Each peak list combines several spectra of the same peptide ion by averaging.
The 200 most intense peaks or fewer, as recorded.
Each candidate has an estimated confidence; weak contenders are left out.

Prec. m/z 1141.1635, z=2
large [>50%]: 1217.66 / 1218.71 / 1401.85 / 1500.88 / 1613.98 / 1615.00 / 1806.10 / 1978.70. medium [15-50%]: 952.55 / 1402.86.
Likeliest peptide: [iTRAQ8plex]-GDFTILLSHIVLGC[Carbamidomethyl]K[iTRAQ8plex]
Probability correct: 0.90
Elemental formula: C90[13C]14H173N25[15N]2O27S
Monoisotopic mass: 2280.3125 Da
Protein: Fructose-1,6-bisphosphatase, cytosolic (CYFBP, Q9MA79)
Protein positions: 31-45
Annotation: 1217.66 (y8); 1218.71 (y8 isotope); 1401.85 (b10); 1402.86 (b10 isotope); 1500.88 (b11); 1613.98 (b12); 1615.00 (b12 isotope)

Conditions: Species sampled: Arabidopsis thaliana. Ions fragmented via CID. The fragment scans are low resolution (about ±0.5 m/z).